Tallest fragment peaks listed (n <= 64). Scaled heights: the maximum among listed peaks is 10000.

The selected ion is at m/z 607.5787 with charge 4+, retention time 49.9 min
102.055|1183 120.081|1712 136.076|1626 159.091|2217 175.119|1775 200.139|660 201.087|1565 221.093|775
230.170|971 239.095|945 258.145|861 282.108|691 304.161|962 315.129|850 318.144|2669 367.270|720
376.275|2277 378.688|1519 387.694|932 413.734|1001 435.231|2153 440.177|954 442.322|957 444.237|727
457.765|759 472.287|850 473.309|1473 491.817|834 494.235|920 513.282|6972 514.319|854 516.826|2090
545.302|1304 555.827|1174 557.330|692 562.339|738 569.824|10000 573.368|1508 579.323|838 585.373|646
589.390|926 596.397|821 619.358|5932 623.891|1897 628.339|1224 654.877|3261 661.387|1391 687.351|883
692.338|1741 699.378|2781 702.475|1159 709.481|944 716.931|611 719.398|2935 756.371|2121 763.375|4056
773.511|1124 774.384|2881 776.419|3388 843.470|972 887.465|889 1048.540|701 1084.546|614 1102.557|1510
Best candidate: (+229.16)-RPEVDAQLVAENIAM(+15.99)QLER (near certain)
Mods: a TMT 6/10/11-plex tag on the N-terminus and oxidation on M15 | Theoretical neutral mass: 2426.2790 Da | Explained intensity: 48% | Bonds covered: 12 of 18 | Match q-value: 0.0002 | Taxon: Oceanidesulfovibrio marinus | Observed mass: 2426.286 Da | Order not shown by the fragments: R1-D5, A6-Q7, Q16-L17
Peak identities: 175.119 -> y1 +R | 304.161 -> y2 +E | 545.302 -> y4 +QL | 692.338 -> y5 +M(+15.99) | 763.375 -> y6 +A | 413.734 -> b5(2+) | 513.282 -> b7(2+) +AQ | 569.824 -> b8(2+) +L | 619.358 -> b9(2+) +V | 654.877 -> b10(2+) +A | 719.398 -> b11(2+) +E | 776.419 -> b12(2+) +N | 628.339 -> y5-CH4SO | 699.378 -> y6-CH4SO | 201.087 -> internal-AE | 315.129 -> internal-DAQ | 102.055 -> imm. E | 230.170 -> whole tag

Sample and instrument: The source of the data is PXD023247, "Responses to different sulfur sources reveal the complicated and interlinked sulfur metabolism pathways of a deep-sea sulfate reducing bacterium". Sample origin: Oceanidesulfovibrio marinus. Experimental condition: run type: fraction series; strain: CS1; material: cells. The proteins were cleaved with trypsin. The instrument in this experiment was Q Exactive Plus; ions were fragmented by HCD.